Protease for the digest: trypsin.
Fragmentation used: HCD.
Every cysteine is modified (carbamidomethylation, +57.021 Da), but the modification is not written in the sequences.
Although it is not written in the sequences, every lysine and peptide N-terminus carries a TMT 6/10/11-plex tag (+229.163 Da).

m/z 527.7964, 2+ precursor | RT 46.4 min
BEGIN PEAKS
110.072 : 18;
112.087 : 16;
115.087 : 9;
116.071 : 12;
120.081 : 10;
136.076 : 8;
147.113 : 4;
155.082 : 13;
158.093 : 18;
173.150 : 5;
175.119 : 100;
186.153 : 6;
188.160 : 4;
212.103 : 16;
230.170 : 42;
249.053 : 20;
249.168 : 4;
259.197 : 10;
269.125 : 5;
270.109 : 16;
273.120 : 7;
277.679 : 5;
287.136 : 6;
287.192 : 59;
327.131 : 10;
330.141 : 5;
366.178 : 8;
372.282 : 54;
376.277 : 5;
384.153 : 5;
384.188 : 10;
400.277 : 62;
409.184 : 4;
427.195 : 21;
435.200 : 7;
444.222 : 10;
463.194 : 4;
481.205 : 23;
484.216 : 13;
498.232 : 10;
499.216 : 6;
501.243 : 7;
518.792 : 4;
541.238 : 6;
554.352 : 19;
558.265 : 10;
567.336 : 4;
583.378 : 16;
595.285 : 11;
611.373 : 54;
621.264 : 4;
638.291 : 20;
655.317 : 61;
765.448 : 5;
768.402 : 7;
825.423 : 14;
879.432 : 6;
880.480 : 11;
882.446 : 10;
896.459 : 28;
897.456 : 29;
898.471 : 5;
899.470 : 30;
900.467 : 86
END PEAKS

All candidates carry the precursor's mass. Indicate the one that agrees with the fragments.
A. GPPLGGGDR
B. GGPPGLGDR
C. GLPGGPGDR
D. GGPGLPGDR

Answer: C, GLPGGPGDR. Count the b and y ions that match: 5 for A, 5 for B, 12 for C and 7 for D.

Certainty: very strong, 99%
Annotated peaks: 112.087 immonium R-NH3, 155.082 int. PG, 158.093 y1-NH3, 175.119 y1, 212.103 int. PGG, 230.170 intact tag, 259.197 a1, 269.125 int. GGPG, 270.109 int. PGD, 273.120 y2-NH3, 287.192 b1, 327.131 int. GPGD, 330.141 y3-NH3, 366.178 int. PGGPG, 372.282 a2, 400.277 b2, 427.195 y4-NH3, 444.222 y4, 481.205 int. PGGPGD, 484.216 y5-NH3, 501.243 y5, 518.792 precursor-H2O++, 541.238 y6-NH3, 554.352 b4, 558.265 y6, 583.378 a5, 611.373 b5, 638.291 y7-NH3, 655.317 y7, 765.448 b7, 768.402 y8, 880.480 b8